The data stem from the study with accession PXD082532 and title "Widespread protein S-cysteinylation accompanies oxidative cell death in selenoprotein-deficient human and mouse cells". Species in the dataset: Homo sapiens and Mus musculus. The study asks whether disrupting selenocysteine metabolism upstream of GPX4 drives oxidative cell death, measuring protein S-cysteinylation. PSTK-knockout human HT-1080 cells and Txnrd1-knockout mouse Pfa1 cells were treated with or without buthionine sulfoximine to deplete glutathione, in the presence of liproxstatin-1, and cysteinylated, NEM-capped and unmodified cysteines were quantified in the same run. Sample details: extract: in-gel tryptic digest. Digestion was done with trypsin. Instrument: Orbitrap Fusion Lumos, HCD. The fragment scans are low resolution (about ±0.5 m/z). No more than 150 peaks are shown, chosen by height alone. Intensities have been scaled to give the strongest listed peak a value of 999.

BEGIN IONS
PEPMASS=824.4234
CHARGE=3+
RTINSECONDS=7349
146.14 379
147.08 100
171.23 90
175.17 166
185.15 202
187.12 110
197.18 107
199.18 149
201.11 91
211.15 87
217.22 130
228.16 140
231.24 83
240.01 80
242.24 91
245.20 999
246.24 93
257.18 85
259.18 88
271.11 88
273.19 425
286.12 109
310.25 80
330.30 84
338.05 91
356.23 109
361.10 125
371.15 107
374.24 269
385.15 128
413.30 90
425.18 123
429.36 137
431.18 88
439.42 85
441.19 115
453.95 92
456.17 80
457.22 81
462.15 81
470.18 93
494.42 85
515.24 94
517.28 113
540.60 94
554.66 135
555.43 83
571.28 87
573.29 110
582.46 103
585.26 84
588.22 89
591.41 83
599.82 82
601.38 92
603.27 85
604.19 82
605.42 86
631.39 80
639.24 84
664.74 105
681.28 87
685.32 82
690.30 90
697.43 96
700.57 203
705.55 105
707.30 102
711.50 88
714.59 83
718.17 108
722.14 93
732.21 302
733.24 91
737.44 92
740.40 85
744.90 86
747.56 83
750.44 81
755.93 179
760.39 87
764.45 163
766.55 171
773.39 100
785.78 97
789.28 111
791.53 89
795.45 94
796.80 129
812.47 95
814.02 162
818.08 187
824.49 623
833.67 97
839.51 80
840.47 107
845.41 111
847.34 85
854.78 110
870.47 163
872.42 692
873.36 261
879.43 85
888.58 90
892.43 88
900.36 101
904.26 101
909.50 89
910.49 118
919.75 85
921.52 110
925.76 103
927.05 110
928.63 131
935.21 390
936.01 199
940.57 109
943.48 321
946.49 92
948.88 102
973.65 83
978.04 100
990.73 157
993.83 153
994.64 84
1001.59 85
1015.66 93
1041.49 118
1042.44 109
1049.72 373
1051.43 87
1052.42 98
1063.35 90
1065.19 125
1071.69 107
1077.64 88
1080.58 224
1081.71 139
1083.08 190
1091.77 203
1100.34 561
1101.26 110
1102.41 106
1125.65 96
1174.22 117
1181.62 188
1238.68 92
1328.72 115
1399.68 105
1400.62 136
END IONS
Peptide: [Delta:H(2)C(2)]-VFTTQELVQAFTHAPATLEADR
Confidence: 85%
Competing matches: none in contention
Monoisotopic mass: 2470.2492 Da; Precursor error: -0.4 ppm; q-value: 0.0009; Source protein: Activator of 90 kDa heat shock protein ATPase homolog 1 (AHSA1, O95433); Organism: Homo sapiens; Precursor neutral mass: 2470.248 Da; Stretches of unproven order: V1-F2, T4-E6, P15-D21
Marked peaks: 175.17 is y1, 245.20 is a2, 273.19 is b2, 356.23 is b3-H2O, 374.24 is b3, 591.41 is y11^2, 603.27 is y5 or b5, 700.57 is y13^2, 732.21 is b6, 733.24 is b6+i, 764.45 is y14^2, 814.02 is y15^2, 845.41 is b7, 870.47 is y16^2, 872.42 is y8, 873.36 is y8+i, 935.21 is y17^2 or b17^2, 943.48 is y9, 1049.72 is y19^2, 1080.58 is y10, 1081.71 is y10+i, 1100.34 is y20^2, 1125.65 is b10-H2O, 1181.62 is y11, 1328.72 is y12, 1399.68 is y13